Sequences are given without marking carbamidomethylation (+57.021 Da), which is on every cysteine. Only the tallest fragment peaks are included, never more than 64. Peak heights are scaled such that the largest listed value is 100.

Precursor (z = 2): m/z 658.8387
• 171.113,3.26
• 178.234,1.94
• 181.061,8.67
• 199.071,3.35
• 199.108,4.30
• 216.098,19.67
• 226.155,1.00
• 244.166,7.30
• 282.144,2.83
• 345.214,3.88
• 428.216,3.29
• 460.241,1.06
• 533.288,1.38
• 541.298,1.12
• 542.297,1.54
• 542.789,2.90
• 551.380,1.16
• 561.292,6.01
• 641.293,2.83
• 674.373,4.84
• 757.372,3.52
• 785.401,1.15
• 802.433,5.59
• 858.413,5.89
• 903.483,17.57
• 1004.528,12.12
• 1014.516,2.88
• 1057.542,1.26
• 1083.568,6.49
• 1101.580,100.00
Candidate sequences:
* SQPTTQLTDTPK (prob. 99%)
PTMs: none
Matched intensity: 85%
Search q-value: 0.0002
Peak annotations: 1101.580 (y10) | 216.098 (b2) | 903.483 (y8) | 1004.528 (y9) | 244.166 (y2) | 1083.568 (y10-18) | 561.292 (y5) | 802.433 (y7) | 674.373 (y6) | 199.108 (int. PT) | 345.214 (y3) | 199.071 (b2-17) | 428.216 (int. QPTT) | 171.113 (int. PT-28) | 785.401 (y7-17) | 541.298 (int. PTTQL) | 460.241 (y4) | 226.155 (y2-18)

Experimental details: Species in the dataset: Spodoptera frugiperda and Trichoplusia ni. Sample details: strain: High Five; material: cells; extract: tryptic peptides, high pH reversed-phase prefractionated; method: MaxQuant Andromeda peak list, HCD FTMS. enzyme=trypsin. Fragments with a clear isotope pattern were recalculated as singly charged ions.